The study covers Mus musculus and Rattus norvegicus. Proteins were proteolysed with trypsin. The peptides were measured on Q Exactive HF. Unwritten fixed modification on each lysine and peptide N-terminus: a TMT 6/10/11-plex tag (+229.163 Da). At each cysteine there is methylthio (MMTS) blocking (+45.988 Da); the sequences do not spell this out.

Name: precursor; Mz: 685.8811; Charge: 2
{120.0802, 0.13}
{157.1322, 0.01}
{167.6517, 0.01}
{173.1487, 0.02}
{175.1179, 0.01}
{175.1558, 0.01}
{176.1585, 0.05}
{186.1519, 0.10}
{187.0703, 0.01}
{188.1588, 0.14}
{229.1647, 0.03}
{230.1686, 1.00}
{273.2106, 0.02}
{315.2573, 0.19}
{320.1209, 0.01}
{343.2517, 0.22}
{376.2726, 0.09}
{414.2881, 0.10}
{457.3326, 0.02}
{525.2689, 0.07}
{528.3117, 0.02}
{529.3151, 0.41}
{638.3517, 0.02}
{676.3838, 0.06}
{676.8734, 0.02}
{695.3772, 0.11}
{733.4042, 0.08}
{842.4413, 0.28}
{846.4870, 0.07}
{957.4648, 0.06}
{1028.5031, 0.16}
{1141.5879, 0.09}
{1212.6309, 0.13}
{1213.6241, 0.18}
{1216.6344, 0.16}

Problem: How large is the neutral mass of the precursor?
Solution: Subtract 1.00728 from the m/z and multiply the result by 2: 1369.748 Da.

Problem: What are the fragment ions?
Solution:
- Imm-F, 120.0802
- internal AD, 187.0703
- cleaved tag, 230.1686
- a1, 315.2573
- internal DFG, 320.1209
- b1, 343.2517
- y1, 376.2726
- b2, 414.2881
- y2, 525.2689
- b3, 529.3151
- y3, 638.3517
- b4, 676.3838
- p-H2O++, 676.8734
- y4, 695.3772
- b5, 733.4042
- y5, 842.4413
- b6, 846.4870
- y6, 957.4648
- y7, 1028.5031

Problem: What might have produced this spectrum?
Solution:
#1 IADFGLCK (confidence 0.99)

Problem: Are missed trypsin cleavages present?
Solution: No missed cleavages.

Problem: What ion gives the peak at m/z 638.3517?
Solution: The annotation at m/z 638.3517 is y3, which stands for the last 3 residues (LCK), charge 1+.

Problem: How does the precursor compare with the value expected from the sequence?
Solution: The deviation from the calculated m/z of 685.8825 is -2.0 ppm.